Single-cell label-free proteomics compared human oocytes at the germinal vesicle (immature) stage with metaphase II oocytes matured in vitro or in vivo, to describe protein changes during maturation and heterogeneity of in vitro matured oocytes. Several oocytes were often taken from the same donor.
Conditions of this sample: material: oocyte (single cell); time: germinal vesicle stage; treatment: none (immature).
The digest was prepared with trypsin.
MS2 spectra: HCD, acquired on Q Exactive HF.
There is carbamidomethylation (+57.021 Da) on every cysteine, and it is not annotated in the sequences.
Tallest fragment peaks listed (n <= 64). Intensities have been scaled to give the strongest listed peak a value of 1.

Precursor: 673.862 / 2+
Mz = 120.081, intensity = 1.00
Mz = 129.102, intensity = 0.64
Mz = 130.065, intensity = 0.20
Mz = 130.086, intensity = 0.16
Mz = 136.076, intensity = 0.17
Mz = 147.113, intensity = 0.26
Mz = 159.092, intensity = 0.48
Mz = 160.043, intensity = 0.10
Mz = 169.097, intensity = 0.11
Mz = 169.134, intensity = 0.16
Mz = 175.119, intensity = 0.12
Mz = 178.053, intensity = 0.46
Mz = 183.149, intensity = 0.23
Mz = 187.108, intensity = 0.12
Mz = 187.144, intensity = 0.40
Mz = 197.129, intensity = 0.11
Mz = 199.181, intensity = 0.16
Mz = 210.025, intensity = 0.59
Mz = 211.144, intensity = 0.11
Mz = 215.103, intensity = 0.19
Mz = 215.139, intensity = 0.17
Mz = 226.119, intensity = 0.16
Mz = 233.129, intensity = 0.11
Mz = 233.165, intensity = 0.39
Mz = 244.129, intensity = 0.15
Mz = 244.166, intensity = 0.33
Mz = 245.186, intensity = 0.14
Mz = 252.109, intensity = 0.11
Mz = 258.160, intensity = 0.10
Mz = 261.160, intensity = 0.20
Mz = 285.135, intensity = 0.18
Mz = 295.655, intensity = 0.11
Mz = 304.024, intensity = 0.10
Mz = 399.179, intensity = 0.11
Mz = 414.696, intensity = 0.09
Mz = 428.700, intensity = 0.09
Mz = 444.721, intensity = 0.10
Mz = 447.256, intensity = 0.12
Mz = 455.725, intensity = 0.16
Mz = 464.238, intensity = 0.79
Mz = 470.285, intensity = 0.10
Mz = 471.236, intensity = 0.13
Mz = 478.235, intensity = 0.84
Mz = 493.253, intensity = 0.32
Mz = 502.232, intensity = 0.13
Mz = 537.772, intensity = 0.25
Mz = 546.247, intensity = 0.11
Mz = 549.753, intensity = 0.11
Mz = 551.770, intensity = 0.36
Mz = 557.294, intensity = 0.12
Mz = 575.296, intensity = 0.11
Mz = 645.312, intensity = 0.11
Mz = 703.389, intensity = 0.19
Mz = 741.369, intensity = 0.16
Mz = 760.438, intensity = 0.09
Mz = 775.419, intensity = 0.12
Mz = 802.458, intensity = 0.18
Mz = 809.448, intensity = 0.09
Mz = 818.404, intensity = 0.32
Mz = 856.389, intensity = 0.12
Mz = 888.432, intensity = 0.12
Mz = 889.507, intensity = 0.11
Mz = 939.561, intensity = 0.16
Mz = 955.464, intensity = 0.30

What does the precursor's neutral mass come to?
Applying (m/z − 1.00728) × 2 yields 1345.709 Da.

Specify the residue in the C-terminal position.
Leucine or isoleucine, symbol L/I.

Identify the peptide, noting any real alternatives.
VDDKVNFHFIL
Estimated probability: 99%

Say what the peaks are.
ion	m/z
imm F	120.081
a2	187.108
b2	215.103
y2	245.186
int. NFH	399.179
b8^2	478.235
int. NFHF	546.247
b9^2	551.770
b5	557.294
b7	818.404
b8	955.464

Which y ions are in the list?
y2.